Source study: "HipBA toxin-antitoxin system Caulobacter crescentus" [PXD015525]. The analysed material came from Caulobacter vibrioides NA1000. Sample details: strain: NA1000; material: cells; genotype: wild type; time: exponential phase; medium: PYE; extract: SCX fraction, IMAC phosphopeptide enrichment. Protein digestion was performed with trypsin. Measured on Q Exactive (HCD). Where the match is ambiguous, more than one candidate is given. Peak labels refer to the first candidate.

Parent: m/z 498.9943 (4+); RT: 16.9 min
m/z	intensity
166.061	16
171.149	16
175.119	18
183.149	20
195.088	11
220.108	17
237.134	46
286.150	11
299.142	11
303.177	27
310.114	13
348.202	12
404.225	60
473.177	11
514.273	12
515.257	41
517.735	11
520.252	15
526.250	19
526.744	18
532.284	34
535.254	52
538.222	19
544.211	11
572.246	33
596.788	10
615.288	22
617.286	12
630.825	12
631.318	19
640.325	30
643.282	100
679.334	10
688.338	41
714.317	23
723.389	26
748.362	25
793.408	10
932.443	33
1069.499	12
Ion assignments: 643.282 (b6), 404.225 (y3), 535.254 (y9^2), 237.134 (b2), 515.257 (y4-NH3), 532.284 (y4), 932.443 (y8), 572.246 (b5), 640.325 (y11^2), 303.177 (y2), 714.317 (b7), 615.288 (a6), 631.318 (y11-H2O^2), 526.250 (y9-H2O^2), 175.119 (y1), 526.744 (y9-NH3^2), 220.108 (b4-H2O^2), 520.252 (int. PIHGD), 310.114 (int. HGD), 514.273 (y4-H2O), 348.202 (int. PIH), 1069.499 (y9), 617.286 (b12^2), 286.150 (y2-NH3), 195.088 (int. HG), 473.177 (int. HGYD)
Likeliest peptide: VHGYDAAPIHGDLDQTQR
How sure: 99%
Mods: none | Calculated monoisotopic mass: 1991.9450 Da | Explained intensity: 75% | Cleavages seen: 11 of 17 | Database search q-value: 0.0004 | Measured neutral mass: 1991.948 Da | Residues whose order the peaks leave open: V1-H2, G3-D5, P8-I9, G11-D12, L13-D14